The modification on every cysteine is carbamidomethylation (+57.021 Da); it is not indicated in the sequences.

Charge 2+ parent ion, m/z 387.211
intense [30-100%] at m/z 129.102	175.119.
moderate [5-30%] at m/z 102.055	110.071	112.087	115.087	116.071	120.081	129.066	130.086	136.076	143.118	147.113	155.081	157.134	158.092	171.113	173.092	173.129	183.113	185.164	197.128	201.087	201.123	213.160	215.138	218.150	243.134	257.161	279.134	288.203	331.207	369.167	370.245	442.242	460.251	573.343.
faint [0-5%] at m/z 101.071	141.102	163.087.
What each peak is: [(175.119, "y1 +R"), (331.207, "y3 +GV"), (460.251, "y4 +E"), (201.087, "b2 +EA"), (158.092, "y1-NH3"), (257.161, "y2-NH3"), (442.242, "y4-H2O"), (102.055, "a1"), (173.092, "a2"), (112.087, "immonium R-NH3")]
Candidate: EALEGVR [probable]
Molecular formula: C32H56N10O12
Cleavages seen: 4 of 6
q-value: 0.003
Stretches of unproven order: E1-A2, G5-V6

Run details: Species: Arabidopsis thaliana. Sample conditions: material: aerial tissues of seedlings; time: 2 weeks old; extract: anti-GFP co-immunoprecipitation after formaldehyde crosslinking. The proteins had been digested by trypsin. For these measurements the instrument was Q Exactive. Processing: isotope clusters collapsed and converted to charge 1; other peaks left as measured.